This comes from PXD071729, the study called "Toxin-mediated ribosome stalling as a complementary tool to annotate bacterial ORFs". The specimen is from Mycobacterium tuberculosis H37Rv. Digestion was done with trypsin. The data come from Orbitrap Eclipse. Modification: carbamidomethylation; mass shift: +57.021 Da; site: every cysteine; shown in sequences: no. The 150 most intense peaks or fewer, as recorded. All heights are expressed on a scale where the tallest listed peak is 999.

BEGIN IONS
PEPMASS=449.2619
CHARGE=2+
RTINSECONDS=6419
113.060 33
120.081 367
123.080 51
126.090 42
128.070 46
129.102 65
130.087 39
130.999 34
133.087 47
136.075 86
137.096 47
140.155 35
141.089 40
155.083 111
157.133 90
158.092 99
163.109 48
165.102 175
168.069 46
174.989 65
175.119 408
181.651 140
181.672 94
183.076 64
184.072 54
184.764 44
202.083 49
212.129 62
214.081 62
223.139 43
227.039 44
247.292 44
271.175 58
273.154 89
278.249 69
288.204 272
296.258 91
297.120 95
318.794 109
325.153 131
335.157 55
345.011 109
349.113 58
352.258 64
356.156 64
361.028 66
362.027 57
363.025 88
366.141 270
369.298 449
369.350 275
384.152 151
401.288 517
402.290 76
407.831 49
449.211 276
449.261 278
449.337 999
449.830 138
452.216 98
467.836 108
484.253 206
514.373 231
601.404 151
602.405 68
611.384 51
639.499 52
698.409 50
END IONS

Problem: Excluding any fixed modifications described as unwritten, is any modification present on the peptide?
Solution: Yes, the peptide bears cyclisation to pyroglutamate on the N-terminus.

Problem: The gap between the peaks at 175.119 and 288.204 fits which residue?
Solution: The gap is 113.085, which matches leucine or isoleucine (L/I), residue mass 113.084.

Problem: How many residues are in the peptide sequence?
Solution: 8 amino acid residues.

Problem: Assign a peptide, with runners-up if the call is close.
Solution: (pyro)-QANSLLLR
How sure: 99%

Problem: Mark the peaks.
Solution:
155.083  a2+
158.092  y1-NH3+
175.119  y1+
183.076  b2+
271.175  y2-NH3+
288.204  y2+
297.120  b3+
356.156  a4+
366.141  b4-H2O+
384.152  b4+
401.288  y3+
402.290  y3+ M+1
449.261  p++
514.373  y4+
601.404  y5+
602.405  y5+ M+1

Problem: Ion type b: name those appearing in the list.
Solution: b2, b3 and b4.

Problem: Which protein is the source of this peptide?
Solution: 3'-phosphoadenosine 5'-phosphate phosphatase (cysQ, P9WKJ1), residues 52 to 59.

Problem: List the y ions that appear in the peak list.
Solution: y1, y2, y3, y4 and y5.